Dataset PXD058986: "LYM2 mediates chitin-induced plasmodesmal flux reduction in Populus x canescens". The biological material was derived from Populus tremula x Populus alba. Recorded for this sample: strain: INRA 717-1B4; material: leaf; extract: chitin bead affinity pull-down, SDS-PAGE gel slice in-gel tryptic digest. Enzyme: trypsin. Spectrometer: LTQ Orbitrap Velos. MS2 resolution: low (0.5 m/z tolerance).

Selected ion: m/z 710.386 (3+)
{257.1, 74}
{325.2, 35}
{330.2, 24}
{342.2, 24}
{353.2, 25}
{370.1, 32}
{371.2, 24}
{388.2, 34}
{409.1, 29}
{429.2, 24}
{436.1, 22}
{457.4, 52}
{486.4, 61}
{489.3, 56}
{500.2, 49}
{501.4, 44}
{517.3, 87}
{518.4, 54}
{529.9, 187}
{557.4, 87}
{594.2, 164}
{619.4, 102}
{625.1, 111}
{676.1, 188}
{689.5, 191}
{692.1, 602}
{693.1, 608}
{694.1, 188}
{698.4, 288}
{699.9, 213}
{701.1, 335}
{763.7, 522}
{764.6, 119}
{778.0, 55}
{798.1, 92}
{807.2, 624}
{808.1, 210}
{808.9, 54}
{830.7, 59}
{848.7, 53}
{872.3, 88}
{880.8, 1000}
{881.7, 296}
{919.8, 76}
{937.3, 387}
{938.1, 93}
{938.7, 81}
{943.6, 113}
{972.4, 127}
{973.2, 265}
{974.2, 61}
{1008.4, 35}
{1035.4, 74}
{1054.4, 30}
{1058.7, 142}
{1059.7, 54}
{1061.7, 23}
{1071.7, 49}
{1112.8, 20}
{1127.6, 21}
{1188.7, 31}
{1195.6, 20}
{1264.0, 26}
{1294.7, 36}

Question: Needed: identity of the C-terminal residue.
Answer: That is arginine (R).

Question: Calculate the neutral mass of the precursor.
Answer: The calculation (m/z − 1.00728) × 3 returns 2128.136 Da.

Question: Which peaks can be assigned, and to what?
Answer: 257.1 = b(3), 486.4 = y(4), 489.3 = a(5), 500.2 = b(5)-NH3, 517.3 = b(5), 529.9 = y(9)^2, 557.4 = y(5), 594.2 = y(10)^2, 625.1 = y(16)^3, 701.1 = b(7), 763.7 = y(13)^2, 778.0 = b(14)-H2O^2, 798.1 = y(14)-H2O^2, 807.2 = y(14)^2, 872.3 = b(16)^2, 880.8 = y(15)^2, 937.3 = y(16)^2, 943.6 = b(9) or y(8)-H2O, 972.4 = y(17)^2, 1058.7 = y(9), 1059.7 = y(9) 13C, 1071.7 = b(10)

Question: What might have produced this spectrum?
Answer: ANALM[+15.9949]SPELKPEQFAVLVR
Certainty: high

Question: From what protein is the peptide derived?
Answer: CSC1-like protein ERD4 (D5086_0000120180, A0A4U5QA74), residues 177 to 195; number of other genes with the same peptide: 1.

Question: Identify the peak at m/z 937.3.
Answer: m/z 937.3 is labelled y(16)^2, which refers to the last 16 residues (LMSPELKPEQFAVLVR), charge 2+.

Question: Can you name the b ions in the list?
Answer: b3, b5, b7, b10 and b16.

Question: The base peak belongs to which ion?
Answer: m/z 880.8 is labelled y(15)^2, which refers to the last 15 residues (MSPELKPEQFAVLVR), charge 2+.